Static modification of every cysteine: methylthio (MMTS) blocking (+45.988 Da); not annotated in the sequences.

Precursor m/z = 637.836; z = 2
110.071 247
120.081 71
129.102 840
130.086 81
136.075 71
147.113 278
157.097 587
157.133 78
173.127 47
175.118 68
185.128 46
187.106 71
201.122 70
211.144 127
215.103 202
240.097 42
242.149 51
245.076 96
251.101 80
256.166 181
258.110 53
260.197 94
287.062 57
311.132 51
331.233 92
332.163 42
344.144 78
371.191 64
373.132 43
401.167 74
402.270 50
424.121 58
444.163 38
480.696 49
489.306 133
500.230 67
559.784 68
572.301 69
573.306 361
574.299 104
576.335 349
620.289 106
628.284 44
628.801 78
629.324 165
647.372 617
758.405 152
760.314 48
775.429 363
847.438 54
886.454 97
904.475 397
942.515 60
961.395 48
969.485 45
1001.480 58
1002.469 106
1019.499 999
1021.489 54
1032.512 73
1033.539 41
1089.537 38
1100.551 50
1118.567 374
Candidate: GVVDEQASSAALK
Posterior probability: 99%
Matched intensity: 74%
Cleavages seen: 11 of 12
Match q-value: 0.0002
Order not fixed by the main ion series: G1-V2
Ions assigned:
129.102	a2+
130.086	y1-NH3+
147.113	y1+
157.097	b2+
157.133	internal-AL-CO
185.128	internal-AL
187.106	internal-VD-CO
215.103	internal-VD
240.097	internal-EQ-H2O
245.076	internal-DE
256.166	b3+
258.110	internal-EQ
260.197	y2+
331.233	y3+
344.144	internal-VDE
371.191	b4+
373.132	internal-DEQ
402.270	y4+
489.306	y5+
500.230	b5+
559.784	y11++
576.335	y6+
629.324	precursor-NH3++
647.372	y7+
758.405	y8-NH3+
775.429	y8+
886.454	y9-H2O+
904.475	y9+
1001.480	y10-H2O+
1002.469	y10-NH3+
1019.499	y10+
1100.551	y11-H2O+
1118.567	y11+

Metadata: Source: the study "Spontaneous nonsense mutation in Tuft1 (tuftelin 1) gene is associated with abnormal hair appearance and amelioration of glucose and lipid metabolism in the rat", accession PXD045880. The analysed material came from Rattus norvegicus. Sample conditions: strain: BXH6 recombinant inbred; material: liver; genotype: wild type. The digest was prepared with trypsin. Tandem mass spectra were obtained on Orbitrap Exploris 480 by means of HCD fragmentation.